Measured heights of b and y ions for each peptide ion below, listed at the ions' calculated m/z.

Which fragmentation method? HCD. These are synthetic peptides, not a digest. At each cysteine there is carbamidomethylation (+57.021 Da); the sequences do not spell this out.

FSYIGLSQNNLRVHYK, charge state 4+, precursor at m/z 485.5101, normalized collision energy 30
147.11(130) "y1"
235.11(100) "b2"
310.18(260) "y2"
398.17(30) "b3"
420.23(50) "y10+++"
447.24(60) "y3"
465.27(20) "y7++"
511.26(20) "b4"
522.29(310) "y8++"
546.30(50) "y4"
568.28(140) "b5"
586.32(290) "y9++"
629.84(1000) "y10++"
686.38(90) "y11++"
697.36(30) "b12++"
702.40(30) "y5"
714.89(250) "y12++"
771.43(60) "y13++"
929.53(20) "y7"
1043.57(50) "y8"

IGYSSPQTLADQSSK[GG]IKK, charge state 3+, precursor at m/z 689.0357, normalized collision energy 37
147.11(310) "y1"
171.11(320) "b2"
275.21(280) "y2"
334.18(50) "b3"
388.29(130) "y3"
508.24(40) "b5"
524.29(60) "y8++"
559.81(80) "y9++"
630.43(150) "y4"
666.88(190) "y11++"
717.46(240) "y5"
730.91(60) "y12++"
779.43(450) "y13++"
804.49(410) "y6"
822.95(140) "y14++"
932.55(430) "y7"
1047.58(610) "y8"
1118.62(1000) "y9"
1231.70(460) "y10"
1332.75(600) "y11"
1460.81(80) "y12"
1557.86(150) "y13"

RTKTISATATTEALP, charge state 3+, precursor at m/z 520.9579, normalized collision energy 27
116.07(1000) "y1"
229.15(80) "y2"
258.16(10) "b2"
465.77(10) "b9++"
516.30(60) "b10++"
530.28(20) "y5"
566.82(100) "b11++"
631.33(650) "y6"
666.86(730) "b13++"
687.41(10) "b6"
723.40(100) "b14++"
758.45(20) "b7"
859.50(20) "b8"
930.54(40) "b9"
1031.58(30) "b10"
1332.71(30) "b13"

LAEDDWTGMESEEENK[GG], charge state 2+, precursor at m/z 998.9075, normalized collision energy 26
185.13(290) "b2"
261.16(440) "y1"
314.17(140) "b3"
375.20(500) "y2"
429.20(210) "b4"
504.24(170) "y3"
544.22(250) "b5"
633.28(250) "y4"
730.30(310) "b6"
762.33(160) "y5"
831.35(320) "b7"
849.36(500) "y6"
888.37(110) "b8"
906.85(90) "y14++"
978.40(470) "y7"
1019.41(140) "b9"
1109.44(180) "y8"
1148.46(240) "b10"
1166.46(1000) "y9"
1267.51(760) "y10"
1453.59(230) "y11"
1568.62(80) "y12"

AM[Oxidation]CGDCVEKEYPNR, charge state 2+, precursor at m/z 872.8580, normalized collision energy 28
175.12(191) "y1"
219.08(157) "b2"
379.11(101) "b3"
386.21(641) "y3"
549.28(753) "y4"
551.16(180) "b5"
597.78(112) "y9++"
678.32(337) "y5"
763.82(1000) "y12++"
806.42(281) "y6"
837.34(180) "y13++"
935.46(247) "y7"
939.30(90) "b8"
1034.53(214) "y8"
1194.56(270) "y9"
1196.44(259) "b10"
1359.50(225) "b11"
1366.61(191) "y11"
1526.64(360) "y12"

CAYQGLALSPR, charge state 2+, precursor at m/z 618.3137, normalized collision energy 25
175.12(20) "y1"
232.08(690) "b2"
272.17(200) "y2"
359.20(440) "y3"
395.14(520) "b3"
421.25(20) "y8++"
472.29(210) "y4"
502.78(110) "y9++"
523.20(180) "b4"
543.32(470) "y5"
580.22(60) "b5"
656.41(180) "y6"
693.30(80) "b6"
713.43(1000) "y7"
764.34(80) "b7"
841.49(660) "y8"
877.42(80) "b8"
964.46(30) "b9"
1004.55(750) "y9"
1075.59(60) "y10"

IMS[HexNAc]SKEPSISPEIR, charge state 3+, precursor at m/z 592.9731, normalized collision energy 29
175.12(30) "y1"
245.13(130) "b2"
288.20(140) "y2"
514.30(120) "y4"
601.33(170) "y5"
621.84(90) "y11++"
766.89(100) "y12++"
898.50(1000) "y8"
1027.54(350) "y9"
1155.64(80) "y10"
1242.67(30) "y11"